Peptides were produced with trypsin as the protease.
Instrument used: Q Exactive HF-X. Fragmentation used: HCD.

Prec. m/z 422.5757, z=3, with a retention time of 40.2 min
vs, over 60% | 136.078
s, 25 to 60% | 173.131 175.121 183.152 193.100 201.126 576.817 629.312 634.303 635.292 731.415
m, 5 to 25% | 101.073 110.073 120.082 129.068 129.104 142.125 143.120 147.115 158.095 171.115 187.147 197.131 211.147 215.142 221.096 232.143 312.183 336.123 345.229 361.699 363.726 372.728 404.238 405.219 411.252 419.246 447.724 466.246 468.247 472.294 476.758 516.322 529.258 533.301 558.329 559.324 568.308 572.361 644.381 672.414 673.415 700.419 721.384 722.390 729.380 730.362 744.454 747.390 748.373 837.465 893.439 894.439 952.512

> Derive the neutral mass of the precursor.
1264.705 Da. Working: subtract the proton mass 1.00728 from the m/z, then multiply by 3.

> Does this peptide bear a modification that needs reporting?
No, none to report.

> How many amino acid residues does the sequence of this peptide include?
It contains 11 residues.

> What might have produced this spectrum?
1. ISIDHQNLIGR [confident, 99%]

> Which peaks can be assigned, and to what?
101.073 [Imm-Q] | 110.073 [Imm-H] | 158.095 [y1-NH3+] | 173.131 [a2+] | 175.121 [y1+] | 201.126 [b2+] | 232.143 [y2+] | 345.229 [y3+] | 419.246 [y7++] | 468.247 [y8-NH3++] | 476.758 [y8++] | 533.301 [y9++] | 568.308 [y10-NH3++] | 572.361 [y5+] | 576.817 [y10++] | 700.419 [y6+] | 952.512 [y8+]

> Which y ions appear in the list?
y1, y2, y3, y5, y6, y7, y8, y9 and y10.

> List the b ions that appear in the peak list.
b2.

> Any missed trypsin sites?
There are none.